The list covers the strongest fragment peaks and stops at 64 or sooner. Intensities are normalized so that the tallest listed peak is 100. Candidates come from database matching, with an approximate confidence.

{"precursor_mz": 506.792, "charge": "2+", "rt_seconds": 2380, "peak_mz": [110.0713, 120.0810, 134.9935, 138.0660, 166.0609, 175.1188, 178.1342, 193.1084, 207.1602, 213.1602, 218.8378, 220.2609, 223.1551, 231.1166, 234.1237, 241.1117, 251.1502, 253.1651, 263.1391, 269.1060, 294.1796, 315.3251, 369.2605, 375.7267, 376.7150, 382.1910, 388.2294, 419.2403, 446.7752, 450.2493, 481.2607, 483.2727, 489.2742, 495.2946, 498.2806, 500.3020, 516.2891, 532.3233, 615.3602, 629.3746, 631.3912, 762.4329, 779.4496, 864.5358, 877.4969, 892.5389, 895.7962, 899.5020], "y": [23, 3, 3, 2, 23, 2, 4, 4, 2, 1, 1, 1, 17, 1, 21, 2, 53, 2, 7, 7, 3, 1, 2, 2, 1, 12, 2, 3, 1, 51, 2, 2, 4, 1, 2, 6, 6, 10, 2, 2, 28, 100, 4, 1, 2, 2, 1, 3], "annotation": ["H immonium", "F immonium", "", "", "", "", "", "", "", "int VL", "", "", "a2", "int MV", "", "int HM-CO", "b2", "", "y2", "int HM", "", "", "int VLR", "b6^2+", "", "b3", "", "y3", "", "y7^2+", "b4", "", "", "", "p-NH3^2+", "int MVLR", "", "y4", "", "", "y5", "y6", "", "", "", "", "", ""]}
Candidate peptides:
* LHMVLRPF 99%
Calculated mass: 1011.5688 Da; Share of listed intensity explained: 76%; Backbone bonds with an ion: 6 of 7; Species: Homo sapiens; Specificity: one end was not made by the enzyme

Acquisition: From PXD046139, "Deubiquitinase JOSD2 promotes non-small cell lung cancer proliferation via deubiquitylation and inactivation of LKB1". The sample analysed here came from Homo sapiens. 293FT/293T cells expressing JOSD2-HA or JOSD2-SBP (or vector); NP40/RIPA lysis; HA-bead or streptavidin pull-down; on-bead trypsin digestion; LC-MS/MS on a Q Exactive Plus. The sample: material: cell lysate affinity pull-down. Digestion protease: trypsin. Instrument and fragmentation method: Q Exactive Plus, HCD.